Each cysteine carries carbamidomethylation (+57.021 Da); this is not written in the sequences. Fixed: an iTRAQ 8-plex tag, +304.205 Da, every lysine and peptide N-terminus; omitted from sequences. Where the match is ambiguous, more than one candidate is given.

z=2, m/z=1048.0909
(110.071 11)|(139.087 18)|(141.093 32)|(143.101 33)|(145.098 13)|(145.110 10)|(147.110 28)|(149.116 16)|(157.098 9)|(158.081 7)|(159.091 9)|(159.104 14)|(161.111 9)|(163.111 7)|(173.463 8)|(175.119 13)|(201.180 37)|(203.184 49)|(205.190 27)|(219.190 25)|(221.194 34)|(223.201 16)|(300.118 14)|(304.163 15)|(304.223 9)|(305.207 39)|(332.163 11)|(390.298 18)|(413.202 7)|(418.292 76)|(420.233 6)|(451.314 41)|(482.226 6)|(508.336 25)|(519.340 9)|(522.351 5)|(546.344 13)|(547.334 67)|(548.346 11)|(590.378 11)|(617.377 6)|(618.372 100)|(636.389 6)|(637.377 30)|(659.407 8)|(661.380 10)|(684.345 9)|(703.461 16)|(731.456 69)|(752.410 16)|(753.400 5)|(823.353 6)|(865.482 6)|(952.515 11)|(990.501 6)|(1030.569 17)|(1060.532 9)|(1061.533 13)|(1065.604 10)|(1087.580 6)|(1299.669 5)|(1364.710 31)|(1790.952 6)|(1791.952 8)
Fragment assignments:
ion	m/z
b3	618.372
b1	418.292
b4	731.456
b2	547.334
y1	451.314
y10	1364.710
y3	637.377
y2	508.336
a1	390.298
b7	1030.569
a4	703.461
y4	752.410
int. PSD	300.118
a3	590.378
y6	952.515
y7	1065.604
a2	519.340
int. LPSD	413.202
y5	865.482
Top hit: IEALPSDISIDEGK
Posterior probability: 0.99
Modified residues: only the fixed ones
Mass error: +0.1 ppm
Intensity explained: 47%
Neutral mass: 2094.167 Da
Residues whose order the peaks leave open: P5-D7

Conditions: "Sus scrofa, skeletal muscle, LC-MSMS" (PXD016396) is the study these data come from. Sample source (organism): Sus scrofa domesticus. Sample details: run type: fraction series; strain: Duroc x Landrace x Large White crossbred; material: longissimus dorsi skeletal muscle; multiplexed diets: control (1.31% lysine), lysine deficiency (0.83% lysine), lysine rescue, pooled reference; fraction: 10. Digestion of the proteins employed trypsin. Fragmentation: HCD; instrument: Orbitrap Fusion.